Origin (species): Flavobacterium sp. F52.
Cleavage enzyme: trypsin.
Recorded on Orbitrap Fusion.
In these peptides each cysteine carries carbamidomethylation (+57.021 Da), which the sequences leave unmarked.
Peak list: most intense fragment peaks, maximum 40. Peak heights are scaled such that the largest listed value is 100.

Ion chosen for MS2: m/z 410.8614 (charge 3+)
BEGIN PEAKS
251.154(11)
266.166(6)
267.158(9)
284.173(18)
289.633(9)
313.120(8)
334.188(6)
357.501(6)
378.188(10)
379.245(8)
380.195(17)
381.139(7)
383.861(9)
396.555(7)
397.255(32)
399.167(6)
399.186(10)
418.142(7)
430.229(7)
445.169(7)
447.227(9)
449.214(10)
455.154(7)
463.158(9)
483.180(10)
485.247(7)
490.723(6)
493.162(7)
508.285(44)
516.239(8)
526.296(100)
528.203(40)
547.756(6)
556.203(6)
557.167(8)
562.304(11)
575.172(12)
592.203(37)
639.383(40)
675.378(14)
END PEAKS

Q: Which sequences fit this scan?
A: M(ox)NSNEIEIHK - very high

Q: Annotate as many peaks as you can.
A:
284.173 → y(2)
379.245 → y(3)-H2O
380.195 → internal-EIH
397.255 → y(3)
445.169 → internal-NSNE
463.158 → b(4)
485.247 → y(8) 2+
508.285 → y(4)-H2O
526.296 → y(4)
528.203 → b(5)-CH4SO
575.172 → b(5)-NH3
592.203 → b(5)
639.383 → y(5)

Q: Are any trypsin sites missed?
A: No, none.